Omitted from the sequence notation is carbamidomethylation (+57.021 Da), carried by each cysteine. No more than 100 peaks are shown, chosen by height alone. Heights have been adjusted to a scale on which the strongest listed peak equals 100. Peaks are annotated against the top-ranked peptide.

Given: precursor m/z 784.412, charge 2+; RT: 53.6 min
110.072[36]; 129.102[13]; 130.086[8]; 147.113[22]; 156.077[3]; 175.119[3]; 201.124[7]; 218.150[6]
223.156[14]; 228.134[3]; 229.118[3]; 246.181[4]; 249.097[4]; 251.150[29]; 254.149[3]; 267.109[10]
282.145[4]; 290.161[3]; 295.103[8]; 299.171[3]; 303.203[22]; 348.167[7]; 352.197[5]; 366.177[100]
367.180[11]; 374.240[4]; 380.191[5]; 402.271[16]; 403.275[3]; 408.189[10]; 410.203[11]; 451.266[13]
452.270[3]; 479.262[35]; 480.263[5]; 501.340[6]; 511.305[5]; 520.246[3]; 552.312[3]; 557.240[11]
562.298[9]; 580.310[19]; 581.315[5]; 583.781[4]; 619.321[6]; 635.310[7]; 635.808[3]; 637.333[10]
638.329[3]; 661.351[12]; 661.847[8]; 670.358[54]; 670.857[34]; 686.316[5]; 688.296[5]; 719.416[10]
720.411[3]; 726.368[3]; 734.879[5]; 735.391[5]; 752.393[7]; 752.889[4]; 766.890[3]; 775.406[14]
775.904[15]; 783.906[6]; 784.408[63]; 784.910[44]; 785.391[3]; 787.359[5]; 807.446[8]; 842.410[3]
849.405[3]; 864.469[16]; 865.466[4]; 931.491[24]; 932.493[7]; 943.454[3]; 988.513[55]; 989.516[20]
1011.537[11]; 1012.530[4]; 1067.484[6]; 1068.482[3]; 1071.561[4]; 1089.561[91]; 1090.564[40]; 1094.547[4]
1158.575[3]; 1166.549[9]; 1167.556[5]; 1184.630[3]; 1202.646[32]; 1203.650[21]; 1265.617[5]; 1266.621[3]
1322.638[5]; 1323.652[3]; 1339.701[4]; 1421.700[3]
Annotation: 147.113 y1, 246.181 y2, 303.203 y3, 402.271 y4, 501.340 y5, 719.416 y7, 931.491 y9, 988.513 y10, 1089.561 y11, 1202.646 y12, 1339.701 y13, 670.358 y13++, 734.879 y14++, 229.118 b2, 366.177 b3, 479.262 b4, 580.310 b5, 637.333 b6, 849.405 b8, 1067.484 b10, 1166.549 b11, 583.781 b11++, 1265.617 b12, 1322.638 b13, 1421.700 b14, 129.102 y1-H2O, 130.086 y1-NH3, 1184.630 y12-H2O, 661.351 y13-H2O++, 726.368 y14-NH3++, 348.167 b3-H2O, 562.298 b5-H2O, 619.321 b6-H2O, 201.124 a2, 451.266 a4, 552.312 a5, 775.406 parent-H2O++, 775.904 parent-NH3++, 784.408 parent++, 223.156 internal-HL-CO, 249.097 internal-EH-H2O, 251.150 internal-HL, 267.109 internal-EH, 352.197 internal-HLT, 380.191 internal-EHL, 110.072 imm(H), 367.180 b3 13C, 403.275 y4 13C, 452.270 a4 13C, 480.263 b4 13C, 581.315 b5 13C, 661.847 y13-H2O++ 13C, 670.857 y13++ 13C, 784.910 parent++ 13C, 932.493 y9 13C, 989.516 y10 13C, 1068.482 b10 13C, 1090.564 y11 13C, 1167.556 b11 13C, 1203.650 y12 13C, 1266.621 b12 13C, 1323.652 b13 13C
Possible sequences: {"VEHLTGPDSMVVGVK": 0.99}
Mods: none; Backbone bonds with an ion: 12 of 14; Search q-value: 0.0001; Measured neutral mass: 1566.809 Da; Stretches of unproven order: P7-D8, S9-M10

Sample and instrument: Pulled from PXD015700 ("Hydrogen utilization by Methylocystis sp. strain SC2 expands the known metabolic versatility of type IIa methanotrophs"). Material from Methylocystis hydrogenophila was analysed. The proteins were cleaved with trypsin. What were the spectra measured on? Q Exactive.